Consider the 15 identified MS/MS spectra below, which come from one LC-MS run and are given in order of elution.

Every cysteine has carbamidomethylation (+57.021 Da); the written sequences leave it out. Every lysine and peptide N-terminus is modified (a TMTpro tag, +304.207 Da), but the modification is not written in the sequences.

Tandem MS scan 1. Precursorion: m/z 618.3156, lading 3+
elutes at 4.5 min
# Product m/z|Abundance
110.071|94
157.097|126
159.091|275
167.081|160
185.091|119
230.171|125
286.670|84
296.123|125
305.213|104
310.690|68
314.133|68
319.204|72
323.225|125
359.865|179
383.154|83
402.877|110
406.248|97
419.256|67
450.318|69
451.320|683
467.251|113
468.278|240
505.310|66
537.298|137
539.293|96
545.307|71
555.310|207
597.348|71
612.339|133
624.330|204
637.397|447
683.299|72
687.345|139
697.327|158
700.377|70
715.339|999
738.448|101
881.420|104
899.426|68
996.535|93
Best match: YSCPSESTWK
Probability: 0.99
Other candidates: n/a
Molecular formula: C70[13C]14H127N15[15N]4O25S | Share of listed intensity explained: 69% | Bonds covered: 7 of 9
Fragment annotation:
b3+: 715.34
y1+: 451.32
y2+: 637.40
imm W: 159.09
b1+: 468.28
b2+: 555.31
internal PS-H2O: 167.08
b3-H2O+: 697.33
a3+: 687.35
b2-H2O+: 537.30
internal PS-CO: 157.10
internal PSE-H2O: 296.12
internal PS: 185.09
whole tag: 305.21
b5-H2O+: 881.42
y3+: 738.45
y2++: 319.20
y2-NH3++: 310.69
b5+: 899.43
internal PSE: 314.13

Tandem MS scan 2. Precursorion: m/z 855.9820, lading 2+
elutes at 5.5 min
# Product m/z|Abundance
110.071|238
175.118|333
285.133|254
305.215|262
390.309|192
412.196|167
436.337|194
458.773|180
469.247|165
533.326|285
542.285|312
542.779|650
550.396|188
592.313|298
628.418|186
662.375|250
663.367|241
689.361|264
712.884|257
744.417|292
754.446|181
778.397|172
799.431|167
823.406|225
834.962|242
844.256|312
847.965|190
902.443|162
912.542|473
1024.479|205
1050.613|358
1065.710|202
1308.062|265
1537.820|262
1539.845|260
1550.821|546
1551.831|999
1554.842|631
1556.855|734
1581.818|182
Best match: IDEHHFVAVALR
Probability: 0.90
Other candidates: n/a
Molecular formula: C72[13C]7H124N20[15N]2O20 | Share of listed intensity explained: 23% | Bonds covered: 5 of 11
Fragment annotation:
y8+: 912.54
y1+: 175.12
b6++: 542.29
b2+: 533.33
whole tag: 305.22
b3+: 662.38
imm H: 110.07
a1+: 390.31
y6+: 628.42
b4+: 799.43

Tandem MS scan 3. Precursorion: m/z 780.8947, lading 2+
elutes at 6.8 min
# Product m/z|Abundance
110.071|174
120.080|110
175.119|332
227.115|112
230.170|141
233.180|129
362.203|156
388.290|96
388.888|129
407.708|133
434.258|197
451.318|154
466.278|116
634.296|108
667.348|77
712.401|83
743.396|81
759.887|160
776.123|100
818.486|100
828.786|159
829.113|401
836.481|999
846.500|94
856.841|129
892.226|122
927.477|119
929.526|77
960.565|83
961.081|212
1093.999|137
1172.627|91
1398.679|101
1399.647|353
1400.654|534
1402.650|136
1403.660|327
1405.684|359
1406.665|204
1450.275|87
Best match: TTCFICGLER
Probability: 0.90
Other candidates: n/a
Molecular formula: C60[13C]7H110N16[15N]2O20S2 | Share of listed intensity explained: 10% | Bonds covered: 3 of 9
Fragment annotation:
y1+: 175.12
b5+: 927.48
imm F: 120.08
y5+: 634.30
b3+: 667.35

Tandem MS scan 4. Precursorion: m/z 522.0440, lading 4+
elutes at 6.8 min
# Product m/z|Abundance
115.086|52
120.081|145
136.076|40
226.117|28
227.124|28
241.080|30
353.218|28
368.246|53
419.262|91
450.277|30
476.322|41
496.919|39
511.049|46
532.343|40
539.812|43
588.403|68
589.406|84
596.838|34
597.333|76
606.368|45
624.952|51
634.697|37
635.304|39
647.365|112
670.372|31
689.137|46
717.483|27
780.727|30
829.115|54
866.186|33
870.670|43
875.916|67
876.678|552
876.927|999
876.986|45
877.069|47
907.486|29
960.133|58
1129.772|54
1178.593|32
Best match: NIDVFNVEDQKR
Probability: 0.99
Other candidates: n/a
Molecular formula: C79[13C]14H151N21[15N]4O28 | Share of listed intensity explained: 16% | Bonds covered: 7 of 11
Fragment annotation:
imm F: 120.08
b3+: 647.37
b1+: 419.26
y3++: 368.25
y6++: 539.81
b2+: 532.34
y7++: 596.84
y8++: 670.37

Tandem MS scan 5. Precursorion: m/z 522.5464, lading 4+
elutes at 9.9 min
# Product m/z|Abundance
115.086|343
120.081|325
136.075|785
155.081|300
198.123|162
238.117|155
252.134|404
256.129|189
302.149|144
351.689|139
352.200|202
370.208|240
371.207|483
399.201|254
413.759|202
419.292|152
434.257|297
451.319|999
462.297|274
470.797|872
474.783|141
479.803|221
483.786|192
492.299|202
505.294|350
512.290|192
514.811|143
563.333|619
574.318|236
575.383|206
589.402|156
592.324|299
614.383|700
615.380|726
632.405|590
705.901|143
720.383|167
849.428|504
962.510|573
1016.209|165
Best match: EASQELPPGFLYK
Probability: 0.99
Other candidates: n/a
Molecular formula: C85[13C]14H153N17[15N]4O27 | Share of listed intensity explained: 54% | Bonds covered: 9 of 12
Fragment annotation:
y1+: 451.32
imm Y: 136.08
y2+: 614.38
y7++: 563.33
b6+: 962.51
b5+: 849.43
internal PPG: 252.13
b2+: 505.29
imm F: 120.08
internal PG: 155.08
b3+: 592.32
b1+: 434.26
internal PPGF: 399.20
b3-H2O+: 574.32
internal PPGFL: 512.29
b4+: 720.38
internal PGF: 302.15
y6++: 514.81

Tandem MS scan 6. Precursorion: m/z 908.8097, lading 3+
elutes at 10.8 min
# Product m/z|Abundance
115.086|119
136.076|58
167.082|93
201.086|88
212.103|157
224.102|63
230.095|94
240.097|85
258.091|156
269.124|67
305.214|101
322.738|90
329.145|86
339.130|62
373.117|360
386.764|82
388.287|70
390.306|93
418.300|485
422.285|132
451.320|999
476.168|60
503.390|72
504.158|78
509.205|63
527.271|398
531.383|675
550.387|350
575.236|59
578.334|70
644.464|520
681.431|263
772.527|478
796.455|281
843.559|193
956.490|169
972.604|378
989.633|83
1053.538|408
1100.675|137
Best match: LLIQAEQTSDGPNPCDMVK
Probability: 0.99
Other candidates: n/a
Molecular formula: C104[13C]14H196N26[15N]4O38S2 | Share of listed intensity explained: 86% | Bonds covered: 13 of 18
Fragment annotation:
y1+: 451.32
b2+: 531.38
b3+: 644.46
b1+: 418.30
b4+: 772.53
y6+: 1053.54
y6++: 527.27
b6+: 972.60
internal PCD: 373.12
y2+: 550.39
y4+: 796.46
y3+: 681.43
b5+: 843.56
y5+: 956.49
internal PN: 212.10
internal PC: 258.09
b7+: 1100.68
whole tag: 305.21
internal PC-CO: 230.10
a1+: 390.31
internal AE: 201.09
internal QAE: 329.15
internal PCDM: 504.16
a2+: 503.39
internal GPN: 269.12

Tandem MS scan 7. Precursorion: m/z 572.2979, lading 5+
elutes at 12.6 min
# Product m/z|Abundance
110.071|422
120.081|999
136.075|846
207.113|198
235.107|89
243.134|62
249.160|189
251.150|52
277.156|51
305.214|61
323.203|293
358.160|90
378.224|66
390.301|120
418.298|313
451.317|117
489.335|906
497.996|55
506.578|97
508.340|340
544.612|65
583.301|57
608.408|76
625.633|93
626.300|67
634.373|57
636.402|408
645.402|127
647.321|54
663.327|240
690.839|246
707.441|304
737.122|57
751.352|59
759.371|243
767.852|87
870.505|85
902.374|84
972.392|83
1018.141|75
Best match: LAFAYLEDLHSEFDEQHGK
Probability: 0.99
Other candidates: n/a
Molecular formula: C118[13C]14H195N27[15N]4O39 | Share of listed intensity explained: 90% | Bonds covered: 12 of 18
Fragment annotation:
imm F: 120.08
b2+: 489.34
imm Y: 136.08
imm H: 110.07
b3+: 636.40
y2+: 508.34
b1+: 418.30
b4+: 707.44
y3++: 323.20
y9++: 690.84
y10++: 759.37
y14+++: 663.33
internal AY-CO: 207.11
internal YL-CO: 249.16
y3+: 645.40
a1+: 390.30
y1+: 451.32
y10+++: 506.58
y13+++: 625.63
internal LED: 358.16
internal AY: 235.11
b5+: 870.51
a3+: 608.41
internal LE: 243.13
whole tag: 305.21
y8++: 647.32
internal LH: 251.15
internal YL: 277.16

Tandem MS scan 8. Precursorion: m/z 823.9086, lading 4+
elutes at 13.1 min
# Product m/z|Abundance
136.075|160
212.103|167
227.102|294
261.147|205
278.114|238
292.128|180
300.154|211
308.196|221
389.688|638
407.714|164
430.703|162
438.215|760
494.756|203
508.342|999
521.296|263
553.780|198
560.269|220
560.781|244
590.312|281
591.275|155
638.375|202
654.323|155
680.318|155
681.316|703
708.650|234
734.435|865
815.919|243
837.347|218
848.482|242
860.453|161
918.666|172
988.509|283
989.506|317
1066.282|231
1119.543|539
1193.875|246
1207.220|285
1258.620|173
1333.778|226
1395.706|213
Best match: DTCPPLMLYNPTTYQMDVNPEGK
Probability: 0.90
Other candidates: n/a
Molecular formula: C132[13C]14H228N30[15N]4O45S3 | Share of listed intensity explained: 44% | Bonds covered: 8 of 22
Fragment annotation:
y2+: 508.34
y4+: 734.44
b3+: 681.32
b7+: 1119.54
b6+ isotope: 989.51
b6+: 988.51
b2+: 521.30
y5+: 848.48
internal PPL: 308.20
b9+: 1395.71
internal PTT: 300.15
imm Y: 136.08
internal PTTYQ: 591.28

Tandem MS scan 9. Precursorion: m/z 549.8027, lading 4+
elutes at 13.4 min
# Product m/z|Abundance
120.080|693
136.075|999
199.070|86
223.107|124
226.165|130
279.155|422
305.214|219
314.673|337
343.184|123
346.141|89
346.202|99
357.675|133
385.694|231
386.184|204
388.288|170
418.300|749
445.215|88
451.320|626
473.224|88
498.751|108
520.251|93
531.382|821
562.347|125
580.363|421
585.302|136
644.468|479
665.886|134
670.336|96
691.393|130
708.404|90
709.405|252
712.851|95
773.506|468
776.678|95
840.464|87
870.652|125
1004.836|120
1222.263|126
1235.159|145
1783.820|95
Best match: LLLEFTDTSYEEK
Probability: 0.99
Other candidates: n/a
Molecular formula: C88[13C]14H160N16[15N]4O32 | Share of listed intensity explained: 63% | Bonds covered: 7 of 12
Fragment annotation:
imm Y: 136.08
b2+: 531.38
b1+: 418.30
imm F: 120.08
y1+: 451.32
b3+: 644.47
b4+: 773.51
y2+: 580.36
y3+: 709.41
whole tag: 305.21
y1++: 226.17
y3-H2O+: 691.39
y2-H2O+: 562.35
y3-H2O++: 346.20

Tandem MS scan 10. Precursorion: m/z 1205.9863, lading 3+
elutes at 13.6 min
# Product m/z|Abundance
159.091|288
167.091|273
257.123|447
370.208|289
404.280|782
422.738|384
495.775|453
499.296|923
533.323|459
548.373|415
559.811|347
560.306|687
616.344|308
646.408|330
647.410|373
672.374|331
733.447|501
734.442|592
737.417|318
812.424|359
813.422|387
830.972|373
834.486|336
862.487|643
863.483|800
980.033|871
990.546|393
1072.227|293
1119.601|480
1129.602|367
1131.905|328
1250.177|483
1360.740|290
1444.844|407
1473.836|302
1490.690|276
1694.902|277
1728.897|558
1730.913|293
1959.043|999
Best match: VELSEQQLQLWPSDVDKLSPTDNLPR
Probability: 0.90
Other candidates: n/a
Molecular formula: C148[13C]14H261N37[15N]4O51 | Share of listed intensity explained: 32% | Bonds covered: 9 of 25
Fragment annotation:
y4+: 499.30
b1+: 404.28
b5+: 862.49
b4+: 733.45
b2+: 533.32
y10+: 1444.84
b6+: 990.55
y7+: 812.42
a5+: 834.49
b3+: 646.41
internal QQL: 370.21
imm W: 159.09

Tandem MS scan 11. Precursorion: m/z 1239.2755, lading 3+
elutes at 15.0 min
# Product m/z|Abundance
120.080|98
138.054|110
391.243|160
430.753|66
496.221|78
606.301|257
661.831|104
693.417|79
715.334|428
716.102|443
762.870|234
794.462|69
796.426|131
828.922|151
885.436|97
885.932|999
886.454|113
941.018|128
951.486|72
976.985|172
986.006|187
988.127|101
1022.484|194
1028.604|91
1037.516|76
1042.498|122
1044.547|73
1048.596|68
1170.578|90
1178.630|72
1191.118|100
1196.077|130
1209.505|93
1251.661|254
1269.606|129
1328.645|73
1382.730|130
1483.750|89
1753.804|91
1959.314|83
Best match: YRGDQDATMSILDISMMTGFAPDTDDLK
Probability: 0.90
Other candidates: n/a
Molecular formula: C147[13C]14H257N35[15N]4O54S3 | Share of listed intensity explained: 57% | Bonds covered: 10 of 27
Fragment annotation:
b13++: 885.93
b10++: 715.33
b8++: 606.30
b11-H2O++: 762.87
b6-NH3+: 1022.48
b15++: 986.01
b15-H2O++: 976.99
b4+: 796.43
y10+: 1382.73
b19++: 1196.08
b20++: 1269.61
b16-H2O++: 1042.50
imm F: 120.08
b13-NH3+: 1753.80
y11+: 1483.75
y8+: 1178.63
y4+: 794.46

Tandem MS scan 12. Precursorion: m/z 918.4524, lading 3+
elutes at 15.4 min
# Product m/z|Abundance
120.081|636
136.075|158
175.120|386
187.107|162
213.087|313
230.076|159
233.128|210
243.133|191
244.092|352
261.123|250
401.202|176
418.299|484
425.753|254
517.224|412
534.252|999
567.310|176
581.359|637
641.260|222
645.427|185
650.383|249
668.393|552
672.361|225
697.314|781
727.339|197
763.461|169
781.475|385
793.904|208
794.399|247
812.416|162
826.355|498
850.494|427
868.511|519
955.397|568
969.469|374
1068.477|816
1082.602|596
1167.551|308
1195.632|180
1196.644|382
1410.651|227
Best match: LYSLSVDNFNEVLEEYPMMR
Probability: 0.99
Other candidates: n/a
Molecular formula: C117[13C]7H190N26[15N]2O38S2 | Share of listed intensity explained: 78% | Bonds covered: 14 of 19
Fragment annotation:
y4+: 534.25
y8+: 1068.48
y5+: 697.31
b2+: 581.36
imm F: 120.08
b7+: 1082.60
y7+: 955.40
b3+: 668.39
b5+: 868.51
y6+: 826.36
b1+: 418.30
b5-H2O+: 850.49
y4-NH3+: 517.22
y1+: 175.12
b4+: 781.48
b8+: 1196.64
internal NE: 244.09
y9+: 1167.55
internal YP: 261.12
b3-H2O+: 650.38
internal YP-CO: 233.13
internal LE: 243.13
b4-H2O+: 763.46
internal SV: 187.11
internal DN: 230.08
imm Y: 136.08

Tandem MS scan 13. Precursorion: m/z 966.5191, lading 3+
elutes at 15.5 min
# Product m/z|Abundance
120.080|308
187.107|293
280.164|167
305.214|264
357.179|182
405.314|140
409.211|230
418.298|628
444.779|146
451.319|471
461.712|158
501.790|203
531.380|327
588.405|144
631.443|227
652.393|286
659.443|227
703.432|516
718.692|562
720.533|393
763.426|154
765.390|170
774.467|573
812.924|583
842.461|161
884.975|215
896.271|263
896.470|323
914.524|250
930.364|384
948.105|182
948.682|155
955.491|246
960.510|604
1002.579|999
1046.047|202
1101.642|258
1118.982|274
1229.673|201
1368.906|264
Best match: ILGADLDVVMSLNNLDEESNK
Probability: 0.90
Other candidates: n/a
Molecular formula: C112[13C]14H211N27[15N]4O43S | Share of listed intensity explained: 43% | Bonds covered: 9 of 20
Fragment annotation:
b7+: 1002.58
b1+: 418.30
precursor-H2O+++: 960.51
b5+: 774.47
y1+: 451.32
b2+: 531.38
y3+: 652.39
whole tag: 305.21
b8+: 1101.64
b4+: 659.44
a4+: 631.44
internal LGAD: 357.18
y4-H2O+: 763.43
b3+: 588.41

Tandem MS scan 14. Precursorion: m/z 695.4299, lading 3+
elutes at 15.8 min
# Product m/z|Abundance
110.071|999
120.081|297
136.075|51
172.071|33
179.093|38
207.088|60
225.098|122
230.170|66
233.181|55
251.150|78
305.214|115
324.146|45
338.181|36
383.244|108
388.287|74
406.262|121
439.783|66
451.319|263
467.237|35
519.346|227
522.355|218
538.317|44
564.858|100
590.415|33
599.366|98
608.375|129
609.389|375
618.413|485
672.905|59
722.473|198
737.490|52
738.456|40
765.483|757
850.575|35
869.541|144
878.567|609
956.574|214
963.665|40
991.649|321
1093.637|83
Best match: TIVFIIHSFLSAK
Probability: 0.99
Other candidates: n/a
Molecular formula: C88[13C]14H164N18[15N]4O23 | Share of listed intensity explained: 91% | Bonds covered: 12 of 12
Fragment annotation:
imm H: 110.07
b4+: 765.48
b5+: 878.57
b3+: 618.41
y3+: 609.39
b6+: 991.65
imm F: 120.08
y1+: 451.32
b2+: 519.35
y2+: 522.36
y6+: 956.57
y4+: 722.47
y5+: 869.54
b8++: 608.38
internal HS: 225.10
b1+: 406.26
whole tag: 305.21
b7++: 564.86
b8-H2O++: 599.37
y7+: 1093.64
internal IH: 251.15
internal HS-H2O: 207.09
b9-H2O++: 672.91
a4+: 737.49
y7-H2O++: 538.32
b10++: 738.46
internal IHS: 338.18
a5+: 850.58
a3+: 590.42

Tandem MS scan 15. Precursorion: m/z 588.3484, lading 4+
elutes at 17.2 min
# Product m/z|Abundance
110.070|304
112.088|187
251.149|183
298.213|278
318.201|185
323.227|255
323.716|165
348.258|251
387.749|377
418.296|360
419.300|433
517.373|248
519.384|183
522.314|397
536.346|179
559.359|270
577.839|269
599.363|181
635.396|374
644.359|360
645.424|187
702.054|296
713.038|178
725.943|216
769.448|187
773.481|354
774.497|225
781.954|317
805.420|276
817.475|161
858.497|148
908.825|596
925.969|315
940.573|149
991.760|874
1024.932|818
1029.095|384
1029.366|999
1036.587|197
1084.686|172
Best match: IVQQIAILMGCAILPHLR
Probability: 0.90
Other candidates: n/a
Molecular formula: C100[13C]7H185N27[15N]2O25S2 | Share of listed intensity explained: 26% | Bonds covered: 7 of 17
Fragment annotation:
y4+: 522.31
y5+: 635.40
b1+: 418.30
b4+: 773.48
imm H: 110.07
internal IAI: 298.21
b2+: 517.37
y9+: 1036.59
imm R-NH3: 112.09
b3+: 645.42
y5++: 318.20
b6-NH3+: 940.57

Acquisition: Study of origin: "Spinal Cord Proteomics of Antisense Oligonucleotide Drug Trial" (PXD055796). Sample species: Homo sapiens. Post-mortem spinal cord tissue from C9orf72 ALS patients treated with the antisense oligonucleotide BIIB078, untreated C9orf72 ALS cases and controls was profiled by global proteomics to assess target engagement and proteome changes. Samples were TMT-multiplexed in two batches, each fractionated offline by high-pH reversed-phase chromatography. Experimental condition: run type: fraction series; material: spinal cord tissue; extract: high-pH reversed-phase peptide fraction; fraction: 86. The protease here was trypsin. Fragment spectra were generated by HCD and measured on Orbitrap Astral.